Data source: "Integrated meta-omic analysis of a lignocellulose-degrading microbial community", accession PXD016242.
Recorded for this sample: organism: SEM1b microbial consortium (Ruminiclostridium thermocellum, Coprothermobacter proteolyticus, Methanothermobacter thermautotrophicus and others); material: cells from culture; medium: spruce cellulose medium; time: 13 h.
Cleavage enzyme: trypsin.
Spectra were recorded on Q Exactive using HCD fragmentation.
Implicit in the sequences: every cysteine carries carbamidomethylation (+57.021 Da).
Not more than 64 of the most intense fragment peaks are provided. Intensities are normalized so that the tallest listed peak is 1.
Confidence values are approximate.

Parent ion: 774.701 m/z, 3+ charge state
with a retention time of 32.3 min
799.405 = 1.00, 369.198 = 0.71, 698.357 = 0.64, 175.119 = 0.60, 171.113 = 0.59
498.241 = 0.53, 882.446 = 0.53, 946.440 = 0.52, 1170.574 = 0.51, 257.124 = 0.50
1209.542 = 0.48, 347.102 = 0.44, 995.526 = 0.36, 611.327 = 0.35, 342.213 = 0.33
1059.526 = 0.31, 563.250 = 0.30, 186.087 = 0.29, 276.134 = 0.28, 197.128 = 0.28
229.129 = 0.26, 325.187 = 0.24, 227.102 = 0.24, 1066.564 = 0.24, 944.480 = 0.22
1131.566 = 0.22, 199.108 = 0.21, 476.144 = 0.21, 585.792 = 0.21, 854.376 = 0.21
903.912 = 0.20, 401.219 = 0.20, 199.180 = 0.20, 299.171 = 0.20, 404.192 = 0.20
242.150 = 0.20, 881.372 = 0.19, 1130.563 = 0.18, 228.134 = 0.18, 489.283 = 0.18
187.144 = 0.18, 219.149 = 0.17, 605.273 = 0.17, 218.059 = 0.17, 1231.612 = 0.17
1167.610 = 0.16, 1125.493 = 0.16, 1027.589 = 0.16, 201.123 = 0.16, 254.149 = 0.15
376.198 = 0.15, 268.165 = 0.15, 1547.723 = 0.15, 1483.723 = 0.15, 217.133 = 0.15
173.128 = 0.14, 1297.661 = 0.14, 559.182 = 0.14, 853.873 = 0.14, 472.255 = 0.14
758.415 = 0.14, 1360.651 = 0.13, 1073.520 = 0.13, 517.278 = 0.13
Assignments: 171.113: b(2), 175.119: y(1), 186.087: int(GAG), 242.150: b(3), 257.124: int(GAGA), 276.134: int(GAF), 299.171: b(4), 347.102: int(CGE), 369.198: y(3), 476.144: int(CGEE), 489.283: a(6), 498.241: y(4), 517.278: b(6), 611.327: y(5), 698.357: y(6), 799.405: y(7), 853.873: y(15)²⁺, 854.376: y(15)²⁺ 13C, 882.446: y(8)-CH4SO, 946.440: y(8), 995.526: y(9)-CH4SO, 1059.526: y(9), 1066.564: y(10)-CH4SO, 1130.563: y(10), 1131.566: y(10) 13C, 1167.610: y(11)-CH4SO, 1231.612: y(11), 1360.651: y(12)
Rank 1: LGAGAFVCGEETALM[+15.9949]TSIEGHR (0.99)
Backbone bonds with an ion: 16 of 21
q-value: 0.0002
Measured neutral mass: 2321.081 Da